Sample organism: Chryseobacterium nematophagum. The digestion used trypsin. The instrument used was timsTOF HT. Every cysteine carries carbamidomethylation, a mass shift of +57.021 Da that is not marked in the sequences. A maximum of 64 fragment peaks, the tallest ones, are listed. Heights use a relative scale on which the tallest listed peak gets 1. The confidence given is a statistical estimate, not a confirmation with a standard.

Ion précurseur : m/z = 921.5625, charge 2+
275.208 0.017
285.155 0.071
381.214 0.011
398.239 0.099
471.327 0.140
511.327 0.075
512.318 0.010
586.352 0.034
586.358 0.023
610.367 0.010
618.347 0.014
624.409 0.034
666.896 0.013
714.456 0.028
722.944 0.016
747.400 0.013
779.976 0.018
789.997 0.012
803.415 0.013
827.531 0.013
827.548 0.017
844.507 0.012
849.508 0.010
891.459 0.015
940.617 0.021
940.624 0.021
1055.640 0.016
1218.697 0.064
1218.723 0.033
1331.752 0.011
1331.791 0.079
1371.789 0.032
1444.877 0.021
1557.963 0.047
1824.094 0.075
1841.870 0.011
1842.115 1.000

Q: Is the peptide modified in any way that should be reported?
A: No reportable modification.

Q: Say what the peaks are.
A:
y2	275.208
b3	285.155
b4-NH3	381.214
b4	398.239
y4	471.327
b5	511.327
y5	586.358
b6	624.409
y6	714.456
y12 2+	722.944
y7	827.531
y8	940.617
y9	1055.640
y10	1218.697
y11	1331.791
b12	1371.789
y12	1444.877
y13	1557.963
precursor	1842.115

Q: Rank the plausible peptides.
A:
#1 NGLLIIYDLIKDPVKK (secure, 99%)